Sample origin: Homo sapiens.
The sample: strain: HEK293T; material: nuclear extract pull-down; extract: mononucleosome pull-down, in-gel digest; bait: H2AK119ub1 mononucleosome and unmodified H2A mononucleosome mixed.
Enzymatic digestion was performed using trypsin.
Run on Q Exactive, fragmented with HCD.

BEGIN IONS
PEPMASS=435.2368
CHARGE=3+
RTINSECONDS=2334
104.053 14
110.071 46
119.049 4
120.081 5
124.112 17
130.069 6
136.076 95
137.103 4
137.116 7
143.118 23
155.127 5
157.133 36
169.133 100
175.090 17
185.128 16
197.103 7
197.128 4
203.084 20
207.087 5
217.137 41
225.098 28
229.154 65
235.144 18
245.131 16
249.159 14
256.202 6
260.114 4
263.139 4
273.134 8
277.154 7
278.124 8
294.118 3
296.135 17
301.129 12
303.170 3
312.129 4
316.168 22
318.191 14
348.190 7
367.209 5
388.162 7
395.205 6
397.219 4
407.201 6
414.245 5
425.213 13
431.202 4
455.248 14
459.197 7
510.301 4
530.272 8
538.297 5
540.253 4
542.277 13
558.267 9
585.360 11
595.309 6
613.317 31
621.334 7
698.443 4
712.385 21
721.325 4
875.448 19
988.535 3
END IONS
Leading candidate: LMALYVASHYK[+8.0142] (0.99)
Modifications: a heavy SILAC label on K11; Elemental formula: C55[13C]6H94N12[15N]2O15S; Monoisotopic mass: 1302.6886 Da; Explained intensity: 44%; Cleavages seen: 9 of 10; Source protein: RNA cytidine acetyltransferase (NAT10, Q9H0A0); Taxon: Homo sapiens
Fragment ions: y1 +K[+8.0142] (155.13), y2 +Y (318.19), y3 +H (455.25), y4 +S (542.28), y5 +A (613.32), y6 +V (712.39), y7 +Y (875.45), y8 +L (988.54), b2 +LM (245.13), b3 +A (316.17), y1-H2O (137.12), y5-H2O (595.31), a2 (217.14), int. ASH-H2O (278.12), int. ASH (296.14), int. ALY (348.19), int. SHY (388.16), int. VASH (395.21), int. ASHY (459.20), imm. M (104.05), imm. H (110.07), imm. Y (136.08)